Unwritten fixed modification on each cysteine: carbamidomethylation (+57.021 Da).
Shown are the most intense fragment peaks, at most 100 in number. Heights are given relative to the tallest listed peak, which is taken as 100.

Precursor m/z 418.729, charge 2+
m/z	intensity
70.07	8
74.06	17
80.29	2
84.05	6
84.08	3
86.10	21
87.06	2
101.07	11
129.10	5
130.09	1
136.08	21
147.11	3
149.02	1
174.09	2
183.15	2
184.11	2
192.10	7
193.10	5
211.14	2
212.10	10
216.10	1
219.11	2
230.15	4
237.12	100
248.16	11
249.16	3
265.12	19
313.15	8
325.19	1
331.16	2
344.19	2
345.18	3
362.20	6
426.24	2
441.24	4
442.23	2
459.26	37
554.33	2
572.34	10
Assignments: a2 (237.12), y4 (459.26), Imm-L/I (86.10), Imm-Y (136.08), b2 (265.12), a1 (74.06), y2 (248.16), y5 (572.34), int. PN (212.10), Imm-P (70.07), int. PNT (313.15), y3 (362.20), y1-18 (129.10), y2-18 (230.15), y4-18 (441.24), y1 (147.11), y3-17 (345.18), Imm-K-17 (84.08), y5-18 (554.33), int. IPNT (426.24), y4-17 (442.23), Imm-N (87.06), int. IP (211.14), int. IP-28 (183.15), int. PN-28 (184.11), y3-18 (344.19), y1-17 (130.09), int. NT (216.10), int. IPN (325.19)
Peptide call: TYIPNTK
Reliability: 0.99
Elemental formula: C38H61N9O12
Calculated monoisotopic mass: 835.4440 Da
Source protein: Calcium-binding and coiled-coil domain-containing protein 1 (CALCOCO1, Q9P1Z2)

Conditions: Species of origin: Homo sapiens. Sample details: strain: Flp-In T-REx HEK293; material: cell lysate; genotype: stable expression of EGFP-CALCOCO1; treatment: bait: EGFP-CALCOCO1; extract: GFP immunoprecipitate. Cleaved with trypsin. These are HCD spectra acquired on Q Exactive.